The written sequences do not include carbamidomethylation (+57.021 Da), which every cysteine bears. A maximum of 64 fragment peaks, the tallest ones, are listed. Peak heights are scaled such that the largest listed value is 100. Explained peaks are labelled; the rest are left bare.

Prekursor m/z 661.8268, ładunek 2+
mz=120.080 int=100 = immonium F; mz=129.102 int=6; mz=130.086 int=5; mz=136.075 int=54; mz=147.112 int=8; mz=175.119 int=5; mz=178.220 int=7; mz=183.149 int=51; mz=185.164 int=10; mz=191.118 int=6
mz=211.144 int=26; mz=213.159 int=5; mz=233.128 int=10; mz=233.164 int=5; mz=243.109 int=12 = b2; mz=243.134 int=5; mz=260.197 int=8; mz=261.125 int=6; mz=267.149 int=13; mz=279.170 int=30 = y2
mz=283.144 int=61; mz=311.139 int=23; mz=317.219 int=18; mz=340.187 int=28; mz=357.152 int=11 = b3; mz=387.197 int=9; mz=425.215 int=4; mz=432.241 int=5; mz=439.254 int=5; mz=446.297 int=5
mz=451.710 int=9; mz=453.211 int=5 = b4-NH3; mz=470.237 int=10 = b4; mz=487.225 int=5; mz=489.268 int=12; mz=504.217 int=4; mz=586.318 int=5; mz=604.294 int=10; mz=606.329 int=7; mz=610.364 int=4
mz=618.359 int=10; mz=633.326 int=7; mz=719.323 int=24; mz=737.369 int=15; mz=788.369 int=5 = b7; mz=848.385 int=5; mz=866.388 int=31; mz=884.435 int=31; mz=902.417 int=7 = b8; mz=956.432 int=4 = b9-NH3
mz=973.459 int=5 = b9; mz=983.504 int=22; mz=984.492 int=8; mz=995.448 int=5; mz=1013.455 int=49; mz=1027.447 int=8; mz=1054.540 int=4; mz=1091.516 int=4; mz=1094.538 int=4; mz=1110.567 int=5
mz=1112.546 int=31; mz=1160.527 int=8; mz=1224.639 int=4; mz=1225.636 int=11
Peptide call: NQNIGFNNAAFI, probability 95%
Monoisotopic mass: 1321.6415 Da
Intensity explained: 21%
Bonds covered: 7 of 11
Neutral mass: 1321.639 Da
Order not fixed by the main ion series: N1-Q2, G5-N7, F11-I12

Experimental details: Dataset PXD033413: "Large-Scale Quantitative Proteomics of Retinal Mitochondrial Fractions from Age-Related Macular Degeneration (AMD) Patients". Organism(s): Homo sapiens. Peptides were produced with trypsin as the protease. Data acquired on Orbitrap Fusion Lumos.